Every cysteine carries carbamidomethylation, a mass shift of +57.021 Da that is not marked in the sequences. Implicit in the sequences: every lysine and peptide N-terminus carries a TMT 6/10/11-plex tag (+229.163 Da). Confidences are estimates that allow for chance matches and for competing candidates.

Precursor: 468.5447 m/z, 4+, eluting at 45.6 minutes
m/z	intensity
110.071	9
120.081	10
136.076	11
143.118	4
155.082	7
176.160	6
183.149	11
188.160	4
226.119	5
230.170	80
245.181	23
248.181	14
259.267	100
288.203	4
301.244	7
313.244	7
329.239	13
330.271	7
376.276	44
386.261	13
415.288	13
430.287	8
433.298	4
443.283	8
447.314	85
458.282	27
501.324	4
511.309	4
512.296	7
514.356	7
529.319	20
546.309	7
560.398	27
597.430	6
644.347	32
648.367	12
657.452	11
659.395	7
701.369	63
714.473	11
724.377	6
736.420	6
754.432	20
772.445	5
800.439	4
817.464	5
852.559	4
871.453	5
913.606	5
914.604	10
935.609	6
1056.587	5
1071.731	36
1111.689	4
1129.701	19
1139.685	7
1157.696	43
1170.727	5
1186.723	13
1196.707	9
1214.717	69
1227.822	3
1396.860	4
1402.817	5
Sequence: VEADGVKGPIAK
Estimated probability: 99%
Molecular formula: C76[13C]12H150N17[15N]3O23 | Calculated mass: 1870.1496 Da | Explained intensity: 65% | Cleavages seen: 11 of 11 | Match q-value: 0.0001 | Protein's organism: Bacillus subtilis | Observed mass: 1870.150 Da
Fragment annotation: 376.276 y1, 447.314 y2, 560.398 y3, 657.452 y4, 714.473 y5, 1071.731 y6, 1227.822 y8, 329.239 b1, 458.282 b2, 529.319 b3, 644.347 b4, 701.369 b5, 800.439 b6, 1157.696 b7, 1214.717 b8, 1396.860 y10-NH3, 511.309 b3-H2O, 1139.685 b7-H2O, 1196.707 b8-H2O, 301.244 a1, 430.287 a2, 501.324 a3, 772.445 a6, 1129.701 a7, 1186.723 a8, 155.082 internal-GP, 415.288 internal-KG, 514.356 internal-GVK, 230.170 cleaved tag

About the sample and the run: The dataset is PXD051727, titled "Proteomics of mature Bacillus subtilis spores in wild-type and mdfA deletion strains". Biological source: Bacillus subtilis PY79. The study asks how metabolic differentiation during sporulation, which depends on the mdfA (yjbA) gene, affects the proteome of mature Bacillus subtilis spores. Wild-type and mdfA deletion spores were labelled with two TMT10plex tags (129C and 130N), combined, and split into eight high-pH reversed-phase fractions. Experimental condition: strain: PY79; material: mature spores; extract: high pH reversed-phase peptide fraction; fraction: 5. Peptides were generated by digestion with trypsin. Tandem mass spectra were obtained on Orbitrap Fusion.